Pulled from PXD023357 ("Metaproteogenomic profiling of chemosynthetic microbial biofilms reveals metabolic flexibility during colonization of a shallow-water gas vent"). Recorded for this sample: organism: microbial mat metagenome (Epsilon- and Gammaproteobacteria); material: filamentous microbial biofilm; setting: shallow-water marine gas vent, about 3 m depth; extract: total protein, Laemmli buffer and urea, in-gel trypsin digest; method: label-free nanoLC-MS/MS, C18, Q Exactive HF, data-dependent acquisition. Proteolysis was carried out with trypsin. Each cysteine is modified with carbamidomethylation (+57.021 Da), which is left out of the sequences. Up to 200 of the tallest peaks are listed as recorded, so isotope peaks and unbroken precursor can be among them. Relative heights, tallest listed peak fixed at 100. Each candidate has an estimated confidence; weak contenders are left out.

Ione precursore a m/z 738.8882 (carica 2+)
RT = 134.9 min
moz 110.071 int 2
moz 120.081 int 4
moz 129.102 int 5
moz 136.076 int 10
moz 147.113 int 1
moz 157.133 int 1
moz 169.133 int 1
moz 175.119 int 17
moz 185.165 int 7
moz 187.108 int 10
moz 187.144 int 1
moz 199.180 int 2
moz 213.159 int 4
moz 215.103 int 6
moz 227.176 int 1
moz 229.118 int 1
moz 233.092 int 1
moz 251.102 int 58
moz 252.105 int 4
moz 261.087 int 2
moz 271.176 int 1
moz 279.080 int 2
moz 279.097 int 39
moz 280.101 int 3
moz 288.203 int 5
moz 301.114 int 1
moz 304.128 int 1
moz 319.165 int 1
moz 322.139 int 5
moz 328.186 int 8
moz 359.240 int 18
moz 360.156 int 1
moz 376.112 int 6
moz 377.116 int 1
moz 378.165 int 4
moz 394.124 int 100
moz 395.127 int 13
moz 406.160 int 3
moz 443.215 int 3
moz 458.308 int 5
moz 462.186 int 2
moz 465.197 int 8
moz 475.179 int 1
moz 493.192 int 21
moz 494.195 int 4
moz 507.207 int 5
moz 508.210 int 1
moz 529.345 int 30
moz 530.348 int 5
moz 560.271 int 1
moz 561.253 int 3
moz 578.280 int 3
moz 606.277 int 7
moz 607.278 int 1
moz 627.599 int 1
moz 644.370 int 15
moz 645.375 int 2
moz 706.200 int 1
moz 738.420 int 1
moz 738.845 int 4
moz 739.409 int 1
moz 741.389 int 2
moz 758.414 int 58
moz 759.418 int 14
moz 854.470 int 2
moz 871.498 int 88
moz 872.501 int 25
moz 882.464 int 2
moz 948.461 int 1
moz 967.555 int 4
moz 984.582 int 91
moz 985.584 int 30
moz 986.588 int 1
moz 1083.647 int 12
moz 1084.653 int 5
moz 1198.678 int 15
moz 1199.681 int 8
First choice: DYDVLLNDAVALR
Chance of being right: 99%
Chemical formula: C65H105N17O22
Mass error: -0.1 ppm
Matched intensity: 93%
Residues the ladder does not order: D1-Y2
Peak annotations:
- 136.076: immonium Y
- 175.119: y1
- 185.165: int. VL-CO
- 187.108: int. DV-CO
- 199.180: int. LL-CO
- 213.159: int. VL
- 215.103: int. DV
- 227.176: int. LL
- 251.102: a2
- 252.105: a2 isotope
- 261.087: b2-H2O
- 271.176: y2-NH3
- 279.097: b2
- 280.101: b2 isotope
- 288.203: y2
- 301.114: int. NDA
- 328.186: int. DVL
- 359.240: y3
- 376.112: b3-H2O
- 377.116: b3-H2O isotope
- 378.165: int. YDV
- 394.124: b3
- 395.127: b3 isotope
- 458.308: y4
- 465.197: a4
- 475.179: b4-H2O
- 493.192: b4
- 494.195: b4 isotope
- 529.345: y5
- 530.348: y5 isotope
- 578.280: a5
- 606.277: b5
- 607.278: b5 isotope
- 644.370: y6
- 645.375: y6 isotope
- 741.389: y7-NH3
- 758.414: y7
- 759.418: y7 isotope
- 854.470: y8-NH3
- 871.498: y8
- 872.501: y8 isotope
- 967.555: y9-NH3
- 984.582: y9
- 985.584: y9 isotope
- 986.588: y9 2nd isotope
- 1083.647: y10
- 1084.653: y10 isotope
- 1198.678: y11
- 1199.681: y11 isotope